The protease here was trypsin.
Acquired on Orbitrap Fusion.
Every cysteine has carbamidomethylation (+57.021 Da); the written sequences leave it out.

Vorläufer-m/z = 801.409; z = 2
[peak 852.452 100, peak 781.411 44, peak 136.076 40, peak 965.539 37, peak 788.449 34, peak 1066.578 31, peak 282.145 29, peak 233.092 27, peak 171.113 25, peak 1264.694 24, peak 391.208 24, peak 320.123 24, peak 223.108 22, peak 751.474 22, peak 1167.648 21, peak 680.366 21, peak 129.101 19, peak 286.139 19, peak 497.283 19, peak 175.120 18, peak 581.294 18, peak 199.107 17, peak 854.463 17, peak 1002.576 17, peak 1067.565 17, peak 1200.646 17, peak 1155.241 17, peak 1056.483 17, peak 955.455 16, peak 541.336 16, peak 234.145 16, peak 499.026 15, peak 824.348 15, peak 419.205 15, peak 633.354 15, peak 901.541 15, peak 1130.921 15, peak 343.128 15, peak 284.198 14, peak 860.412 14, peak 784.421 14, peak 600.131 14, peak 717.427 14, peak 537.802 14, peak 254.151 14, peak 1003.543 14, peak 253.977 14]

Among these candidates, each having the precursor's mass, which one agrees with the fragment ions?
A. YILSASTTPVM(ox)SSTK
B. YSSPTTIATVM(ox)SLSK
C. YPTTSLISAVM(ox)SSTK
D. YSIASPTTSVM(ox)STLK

Result: B, YSSPTTIATVM(ox)SLSK.

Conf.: high
Fragment matches:
129.101,y1-H2O
136.076,Y immonium
171.113,PT-CO internal
199.107,PT internal
223.108,a2
233.092,b2-H2O
234.145,y2
286.139,SPT internal
320.123,b3-H2O
391.208,y7++
581.294,y5
680.366,y6
781.411,y7
788.449,y8-CH4SO
852.452,y8
901.541,y9-CH4SO
965.539,y9
1066.578,y10
1167.648,y11
1264.694,y12